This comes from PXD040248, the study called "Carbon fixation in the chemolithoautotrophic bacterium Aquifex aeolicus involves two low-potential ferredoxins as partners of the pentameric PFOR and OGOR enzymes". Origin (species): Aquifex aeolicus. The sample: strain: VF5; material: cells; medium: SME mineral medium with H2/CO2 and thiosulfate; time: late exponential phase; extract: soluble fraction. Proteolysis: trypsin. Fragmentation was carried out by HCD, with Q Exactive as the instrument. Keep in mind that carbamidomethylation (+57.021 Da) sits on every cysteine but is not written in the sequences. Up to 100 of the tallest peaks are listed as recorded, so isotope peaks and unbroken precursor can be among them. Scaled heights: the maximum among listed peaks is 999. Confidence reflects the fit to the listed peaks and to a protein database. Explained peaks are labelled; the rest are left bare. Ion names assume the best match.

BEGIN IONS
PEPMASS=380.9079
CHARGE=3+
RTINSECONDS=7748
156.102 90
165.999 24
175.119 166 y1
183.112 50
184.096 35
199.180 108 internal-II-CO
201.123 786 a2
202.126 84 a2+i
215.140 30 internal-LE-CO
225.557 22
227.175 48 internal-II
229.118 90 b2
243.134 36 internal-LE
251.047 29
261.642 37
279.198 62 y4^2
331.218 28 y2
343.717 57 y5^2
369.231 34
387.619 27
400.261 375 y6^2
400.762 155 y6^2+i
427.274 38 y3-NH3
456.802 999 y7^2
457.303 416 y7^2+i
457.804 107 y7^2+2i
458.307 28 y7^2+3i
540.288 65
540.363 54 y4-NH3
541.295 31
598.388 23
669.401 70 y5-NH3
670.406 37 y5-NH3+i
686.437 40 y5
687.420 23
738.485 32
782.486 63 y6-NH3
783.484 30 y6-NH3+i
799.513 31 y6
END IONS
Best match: DIILELLRR
Probability correct: 99%
Bonds covered: 6 of 8 | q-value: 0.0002 | Organism: Aquifex aeolicus | Precursor neutral mass: 1139.702 Da | Residues whose order the peaks leave open: D1-I2